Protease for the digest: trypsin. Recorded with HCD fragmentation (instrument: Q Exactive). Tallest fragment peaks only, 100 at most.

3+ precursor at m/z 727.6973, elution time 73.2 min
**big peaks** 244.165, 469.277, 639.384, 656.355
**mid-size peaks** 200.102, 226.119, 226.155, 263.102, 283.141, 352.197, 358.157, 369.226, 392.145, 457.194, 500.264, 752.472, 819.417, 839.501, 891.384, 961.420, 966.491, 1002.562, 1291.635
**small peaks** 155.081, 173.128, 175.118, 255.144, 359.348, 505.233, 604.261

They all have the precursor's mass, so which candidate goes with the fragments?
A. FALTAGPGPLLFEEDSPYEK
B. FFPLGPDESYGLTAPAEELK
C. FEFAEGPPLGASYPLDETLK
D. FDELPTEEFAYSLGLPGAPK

Option D: FDELPTEEFAYSLGLPGAPK.

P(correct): 0.99
Ions assigned: 244.165 = y2, 469.277 = y5, 639.384 = y7, 752.472 = y8, 839.501 = y9, 1002.562 = y10, 263.102 = b2, 392.145 = b3, 505.233 = b4, 961.420 = b8, 226.155 = y2-H2O, 155.081 = int(PG), 226.119 = int(PGA), 457.194 = int(PTEE), 604.261 = int(PTEEF)